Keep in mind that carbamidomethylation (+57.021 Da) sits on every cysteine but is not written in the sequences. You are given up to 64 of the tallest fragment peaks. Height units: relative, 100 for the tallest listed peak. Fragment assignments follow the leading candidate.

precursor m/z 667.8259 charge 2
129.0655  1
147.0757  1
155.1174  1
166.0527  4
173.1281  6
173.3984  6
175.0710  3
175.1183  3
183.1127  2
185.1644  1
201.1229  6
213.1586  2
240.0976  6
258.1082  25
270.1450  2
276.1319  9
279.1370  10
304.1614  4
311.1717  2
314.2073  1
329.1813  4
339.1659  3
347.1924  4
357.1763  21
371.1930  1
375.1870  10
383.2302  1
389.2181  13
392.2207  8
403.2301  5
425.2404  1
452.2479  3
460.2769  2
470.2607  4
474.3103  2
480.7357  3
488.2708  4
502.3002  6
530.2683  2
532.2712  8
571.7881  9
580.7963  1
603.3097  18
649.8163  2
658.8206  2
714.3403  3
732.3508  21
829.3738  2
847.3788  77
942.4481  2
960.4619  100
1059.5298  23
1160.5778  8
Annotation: 175.1183: y1 +R | 304.1614: y2 +E | 403.2301: y3 +V | 532.2712: y4 +E | 847.3788: y7 +DEA | 960.4619: y8 +L | 480.7357: y8(2+) | 1059.5298: y9 +V | 530.2683: y9(2+) | 1160.5778: y10 +T | 580.7963: y10(2+) | 175.0710: b2 +SS | 375.1870: b4 +TV | 488.2708: b5 +L | 829.3738: y7-H2O | 942.4481: y8-H2O | 571.7881: y10-H2O(2+) | 258.1082: b3-H2O | 357.1763: b4-H2O | 470.2607: b5-H2O | 147.0757: a2 | 347.1924: a4 | 460.2769: a5 | 658.8206: p-H2O(2+) | 173.1281: internal TV-CO | 183.1127: internal TV-H2O | 185.1644: internal VL-CO | 201.1229: internal TV | 213.1586: internal VL | 314.2073: internal TVL
Candidates:
* SSTVLDEAEVER: confident, 99%
Calculated mass: 1333.6361 Da
Precursor error: +0.8 ppm
Share of listed intensity explained: 73%
Bonds covered: 8 of 11
Taxon: Ferrimicrobium acidiphilum
Measured neutral mass: 1333.637 Da
Order not fixed by the main ion series: D6-A8

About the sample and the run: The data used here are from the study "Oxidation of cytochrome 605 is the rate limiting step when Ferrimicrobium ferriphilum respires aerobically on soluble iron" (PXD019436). In terms of species, the sample is from Ferrimicrobium acidiphilum DSM 19497. The protein sample was treated with trypsin for digestion. The fragmentation method was HCD, and the measurements were made on Orbitrap Fusion.